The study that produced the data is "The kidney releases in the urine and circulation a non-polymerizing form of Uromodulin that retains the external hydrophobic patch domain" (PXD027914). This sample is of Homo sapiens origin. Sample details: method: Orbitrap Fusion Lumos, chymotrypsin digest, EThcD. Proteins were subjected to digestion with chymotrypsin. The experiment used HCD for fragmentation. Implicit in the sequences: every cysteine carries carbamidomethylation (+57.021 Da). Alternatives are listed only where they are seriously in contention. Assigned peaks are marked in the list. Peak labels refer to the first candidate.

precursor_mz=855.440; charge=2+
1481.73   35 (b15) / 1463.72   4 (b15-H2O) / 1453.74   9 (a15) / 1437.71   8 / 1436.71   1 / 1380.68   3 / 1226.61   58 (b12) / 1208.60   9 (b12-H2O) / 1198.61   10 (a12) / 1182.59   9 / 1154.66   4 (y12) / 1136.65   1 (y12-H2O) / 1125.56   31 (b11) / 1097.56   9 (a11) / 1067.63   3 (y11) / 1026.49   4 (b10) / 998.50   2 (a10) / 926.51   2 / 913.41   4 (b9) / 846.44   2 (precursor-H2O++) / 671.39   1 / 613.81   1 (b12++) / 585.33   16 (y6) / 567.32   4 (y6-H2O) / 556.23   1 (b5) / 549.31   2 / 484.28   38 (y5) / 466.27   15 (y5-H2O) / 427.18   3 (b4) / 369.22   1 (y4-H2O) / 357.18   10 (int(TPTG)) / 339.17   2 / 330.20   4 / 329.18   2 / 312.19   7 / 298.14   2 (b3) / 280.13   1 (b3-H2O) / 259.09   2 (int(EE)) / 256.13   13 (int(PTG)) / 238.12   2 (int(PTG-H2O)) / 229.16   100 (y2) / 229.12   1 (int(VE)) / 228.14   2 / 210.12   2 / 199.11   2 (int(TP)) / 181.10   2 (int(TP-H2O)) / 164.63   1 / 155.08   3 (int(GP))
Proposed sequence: (-17.03)-QSVEESGGRLVTPTGPL [75%]